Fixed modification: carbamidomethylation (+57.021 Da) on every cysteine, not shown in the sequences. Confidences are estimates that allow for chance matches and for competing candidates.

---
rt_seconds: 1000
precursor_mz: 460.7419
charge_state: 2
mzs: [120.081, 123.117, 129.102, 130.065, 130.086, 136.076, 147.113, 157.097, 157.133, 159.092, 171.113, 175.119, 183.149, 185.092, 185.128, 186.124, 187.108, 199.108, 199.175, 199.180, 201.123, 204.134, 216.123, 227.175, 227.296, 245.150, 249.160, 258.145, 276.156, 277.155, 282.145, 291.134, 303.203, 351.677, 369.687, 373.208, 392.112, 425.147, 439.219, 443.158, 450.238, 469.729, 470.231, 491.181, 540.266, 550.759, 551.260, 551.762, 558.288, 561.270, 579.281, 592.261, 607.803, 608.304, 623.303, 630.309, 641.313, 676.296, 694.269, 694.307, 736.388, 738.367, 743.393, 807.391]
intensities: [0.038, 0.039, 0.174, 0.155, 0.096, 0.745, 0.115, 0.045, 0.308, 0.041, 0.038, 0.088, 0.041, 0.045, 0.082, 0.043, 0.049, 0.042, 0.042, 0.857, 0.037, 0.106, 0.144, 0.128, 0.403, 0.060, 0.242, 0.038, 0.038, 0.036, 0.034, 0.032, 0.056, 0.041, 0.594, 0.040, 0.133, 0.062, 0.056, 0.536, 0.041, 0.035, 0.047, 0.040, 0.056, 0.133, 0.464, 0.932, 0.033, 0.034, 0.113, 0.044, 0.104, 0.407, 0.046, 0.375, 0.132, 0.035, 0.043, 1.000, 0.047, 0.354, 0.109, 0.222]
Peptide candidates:
  LIDEM[Oxidation]VGK 99%
Modified residues: oxidation on M5 | Molecular formula: C39H69N9O14S | Calculated mass: 919.4685 Da | Precursor error: +0.8 ppm | Bond coverage: 7 of 7 | Source protein: Protein XRP2 (RP2, O75695) | Taxon: Homo sapiens | Stretches of unproven order: none
Assignments: 129.10 y1-H2O, 130.09 y1-NH3, 147.11 y1, 186.12 y2-H2O, 187.11 y2-NH3, 199.18 a2, 204.13 y2, 227.18 b2, 303.20 y3, 392.11 internal DEM[Oxidation], 450.24 y4, 491.18 internal DEM[Oxidation]V, 561.27 y5-H2O, 579.28 y5, 630.31 y6-CH4SO, 676.30 y6-H2O, 694.31 y6, 743.39 y7-CH4SO, 807.39 y7

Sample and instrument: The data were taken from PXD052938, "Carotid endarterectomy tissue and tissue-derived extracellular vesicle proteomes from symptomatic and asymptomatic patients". Species sampled: Homo sapiens. Proteolysis: trypsin. Precursors were fragmented using HCD; instrument: Orbitrap Exploris 480.